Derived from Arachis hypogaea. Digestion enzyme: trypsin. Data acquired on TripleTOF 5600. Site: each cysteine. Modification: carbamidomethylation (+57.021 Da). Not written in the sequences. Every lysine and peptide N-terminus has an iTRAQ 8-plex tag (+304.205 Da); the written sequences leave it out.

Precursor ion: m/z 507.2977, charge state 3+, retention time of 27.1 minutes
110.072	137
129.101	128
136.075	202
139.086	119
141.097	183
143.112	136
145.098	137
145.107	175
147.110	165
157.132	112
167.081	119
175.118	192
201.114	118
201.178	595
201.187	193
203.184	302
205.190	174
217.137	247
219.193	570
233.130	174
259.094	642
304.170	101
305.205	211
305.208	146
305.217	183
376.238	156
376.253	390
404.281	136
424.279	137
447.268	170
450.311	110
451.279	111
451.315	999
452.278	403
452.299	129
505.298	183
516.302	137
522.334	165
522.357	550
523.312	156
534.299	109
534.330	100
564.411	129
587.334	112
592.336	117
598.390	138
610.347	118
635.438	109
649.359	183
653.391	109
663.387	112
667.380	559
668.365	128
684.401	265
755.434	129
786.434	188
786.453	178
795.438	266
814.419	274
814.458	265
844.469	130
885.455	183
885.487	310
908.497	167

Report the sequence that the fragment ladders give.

Precursor m/z = 507.2977, charge = 3+, neutral mass = 1518.871 Da.

y-ion ladder, read starting at the C-terminus, from H2O plus a proton (19.018):
y1 451.315: +432.297 = K(+304.21)
y2 522.357: +71.042 = A
y3 635.438: +113.081 = L/I
Gap between the last y ion and the whole peptide (MH+): 884.44 = a stretch of undetermined residues

Take a proton (1.007) as the start and read the b series from the N-terminus:
b1 452.278: +451.271 = F with the terminal +304.21
b2 523.312: +71.034 = A
b3 610.347: +87.035 = S
b4 667.380: +57.033 = G
b5 814.458: +147.078 = F
b6 885.487: +71.029 = A
Subtracting water and the last b ion from MH+: 616.38 = a stretch of undetermined residues

Peptide matched to the spectrum: FASGFAIAK, computed mass 1518.902 Da. Telling L from I takes more than these masses.

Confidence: 99%
Peak assignments:
ion	m/z
tag ion	305.208
a1	424.279
y6-NH3++	447.268
y1	451.315
b1	452.278
b2-H2O	505.298
y2	522.357
b2	523.312
b3-H2O	592.336
b3	610.347
y3	635.438
b4-H2O	649.359
b4	667.380
a5	786.453
b5	814.458
b6	885.487